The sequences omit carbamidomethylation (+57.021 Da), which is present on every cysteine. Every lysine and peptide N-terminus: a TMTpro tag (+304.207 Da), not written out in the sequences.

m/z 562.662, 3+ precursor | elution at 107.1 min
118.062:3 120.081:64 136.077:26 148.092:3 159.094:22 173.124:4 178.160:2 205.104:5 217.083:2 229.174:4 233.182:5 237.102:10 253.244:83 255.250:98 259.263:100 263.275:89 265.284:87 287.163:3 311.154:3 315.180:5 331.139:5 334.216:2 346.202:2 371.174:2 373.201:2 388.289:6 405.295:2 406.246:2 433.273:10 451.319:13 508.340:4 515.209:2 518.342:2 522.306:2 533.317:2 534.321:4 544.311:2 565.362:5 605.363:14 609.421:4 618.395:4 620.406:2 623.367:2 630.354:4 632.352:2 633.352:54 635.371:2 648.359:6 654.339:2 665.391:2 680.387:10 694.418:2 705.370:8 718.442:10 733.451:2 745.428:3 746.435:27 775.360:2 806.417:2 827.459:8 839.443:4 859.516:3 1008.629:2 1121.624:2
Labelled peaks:
120.081,imm F
433.273,b1
451.319,y1
534.321,a2
565.362,y2
605.363,a3
633.352,b3
680.387,y3
718.442,a4
746.435,b4
827.459,y4
859.516,b5
1121.624,b7
Top candidate: QEALIFDNK
Posterior probability: 0.99
Modified residues: only the fixed ones; Chemical formula: C64[13C]14H126N14[15N]4O22; Calculated monoisotopic mass: 1684.9645 Da; Intensity explained: 26%; Bond coverage: 7 of 8; Observed mass: 1684.964 Da; Peptide ends: one end was not made by the enzyme; Residues whose order the peaks leave open: E2-A3

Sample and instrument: Source species: Cricetulus griseus. The sample: run type: fraction series; strain: CHO-K1 GS; material: cells; extract: tryptic peptides, high pH reversed-phase fraction; fraction: fraction 2. The digestion used trypsin. For these measurements the instrument was timsTOF Pro.